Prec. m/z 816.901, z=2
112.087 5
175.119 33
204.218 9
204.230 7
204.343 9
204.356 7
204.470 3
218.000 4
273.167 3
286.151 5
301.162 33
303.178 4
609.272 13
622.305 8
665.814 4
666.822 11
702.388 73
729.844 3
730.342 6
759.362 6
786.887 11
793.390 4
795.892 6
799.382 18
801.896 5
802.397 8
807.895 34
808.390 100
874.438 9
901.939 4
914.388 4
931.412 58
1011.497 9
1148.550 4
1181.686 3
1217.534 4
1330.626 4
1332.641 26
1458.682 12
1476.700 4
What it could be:
  GSRPSHHGDASGAIQR: 99%
Monoisotopic mass: 1631.7877 Da; Intensity explained: 81%; Cleavages seen: 8 of 15; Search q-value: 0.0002; Protein: 40s ribosomal protein s19 (A0A0F7SGS6); Location: 84-99; Precursor neutral mass: 1631.787 Da
Fragment assignments: {"imm. R-NH3": 112.087, "y1": 175.119, "a3": 273.167, "y2-NH3": 286.151, "b3": 301.162, "y2": 303.178, "b13 2+": 609.272, "b6": 622.305, "b14 2+": 665.814, "y13 2+": 666.822, "y7": 702.388, "b15 2+": 729.844, "b7": 759.362, "p-H2O 2+": 807.895, "p-NH3 2+": 808.390, "y9": 874.438, "b9-NH3": 914.388, "b9": 931.412, "y10": 1011.497, "y11": 1148.550, "b13": 1217.534, "b14": 1330.626, "y13": 1332.641, "b15": 1458.682}

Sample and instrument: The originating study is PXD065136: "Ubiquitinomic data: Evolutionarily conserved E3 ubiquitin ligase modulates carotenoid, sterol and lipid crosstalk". Sample: Phaffia rhodozyma. The sample: strain: CBS 6938; material: cells; time: 12 h culture; extract: K-ε-GG ubiquitin remnant peptide enrichment. The proteins had been digested by trypsin. Instrument used: Q Exactive HF-X. Fragmentation used: HCD.